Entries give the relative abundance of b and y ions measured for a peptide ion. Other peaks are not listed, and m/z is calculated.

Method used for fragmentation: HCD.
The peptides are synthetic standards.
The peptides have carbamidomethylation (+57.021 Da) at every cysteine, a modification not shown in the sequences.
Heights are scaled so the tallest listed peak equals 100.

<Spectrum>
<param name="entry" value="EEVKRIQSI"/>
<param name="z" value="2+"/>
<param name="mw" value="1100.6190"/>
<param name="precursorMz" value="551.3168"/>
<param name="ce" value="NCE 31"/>
<mz_values>132.102 219.134 259.092 422.274 485.769 616.378 744.473 843.541 883.500</mz_values>
<intensity_values>31 31 63 53 65 58 100 80 34</intensity_values>
<annotation>"y1+" "y2+" "b2+" "y7++" "b8++" "y5+" "y6+" "y7+" "b7+"</annotation>
</Spectrum>

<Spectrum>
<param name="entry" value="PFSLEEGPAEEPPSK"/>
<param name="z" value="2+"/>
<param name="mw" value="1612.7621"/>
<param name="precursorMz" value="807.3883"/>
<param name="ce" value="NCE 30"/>
<mz_values>147.113 234.145 245.128 331.198 332.160 428.250 445.245 557.293 574.287 685.328 686.336 703.330 760.351 854.425 857.404 911.447 928.441 1040.490 1057.484 1169.532 1186.526 1282.616 1283.579 1369.648 1516.717</mz_values>
<intensity_values>6 2 26 11 33 100 5 12 11 3 4 10 4 14 1 27 2 18 2 17 6 7 7 14 3</intensity_values>
<annotation>"y1+" "y2+" "b2+" "y3+" "b3+" "y4+" "b4+" "y5+" "b5+" "y13++" "y6+" "b6+" "b7+" "y8+" "b8+" "y9+" "b9+" "y10+" "b10+" "y11+" "b11+" "y12+" "b12+" "y13+" "y14+"</annotation>
</Spectrum>

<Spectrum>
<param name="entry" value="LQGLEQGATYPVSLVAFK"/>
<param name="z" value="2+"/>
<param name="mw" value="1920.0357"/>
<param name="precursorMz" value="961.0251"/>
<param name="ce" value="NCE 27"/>
<mz_values>147.113 242.150 294.181 299.171 365.218 412.255 464.287 541.298 664.403 669.357 797.415 860.524 904.483 1023.587 1061.526 1124.635 1195.672 1252.694 1380.752 1509.795 1679.900</mz_values>
<intensity_values>19 76 17 61 36 24 20 28 19 19 12 86 10 43 12 59 28 100 45 46 19</intensity_values>
<annotation>"y1+" "b2+" "y2+" "b3+" "y3+" "b4+" "y4+" "b5+" "y6+" "b6+" "b8+" "y8+" "y17++" "y9+" "b10+" "y10+" "y11+" "y12+" "y13+" "y14+" "y16+"</annotation>
</Spectrum>

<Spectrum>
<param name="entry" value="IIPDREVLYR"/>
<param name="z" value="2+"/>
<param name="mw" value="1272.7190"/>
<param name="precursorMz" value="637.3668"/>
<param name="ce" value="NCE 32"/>
<mz_values>175.119 227.175 338.182 418.243 451.266 524.283 550.335 580.825 679.377 936.551 1047.558 1099.615</mz_values>
<intensity_values>68 14 9 100 11 94 12 13 16 14 18 28</intensity_values>
<annotation>"y1+" "b2+" "y2+" "y6++" "y3+" "y8++" "y4+" "y9++" "y5+" "b8+" "y8+" "b9+"</annotation>
</Spectrum>

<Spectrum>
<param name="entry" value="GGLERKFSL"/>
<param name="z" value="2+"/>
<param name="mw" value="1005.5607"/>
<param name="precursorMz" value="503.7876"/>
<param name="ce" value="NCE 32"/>
<mz_values>115.050 132.102 219.134 228.134 321.190 325.703 357.177 366.202 390.224 394.724 438.240 446.766 475.277 494.297 513.278 641.373 650.398 779.441 788.441 875.473 892.525</mz_values>
<intensity_values>8 31 89 17 4 5 4 8 16 87 75 29 39 8 24 100 35 73 60 15 13</intensity_values>
<annotation>"b2+" "y1+" "y2+" "b3+" "b6++" "y5++" "b4+" "y3+" "y6++" "b7++" "b8++" "y7++" "y8++" "y4+" "b5+" "b6+" "y5+" "y6+" "b7+" "b8+" "y7+"</annotation>
</Spectrum>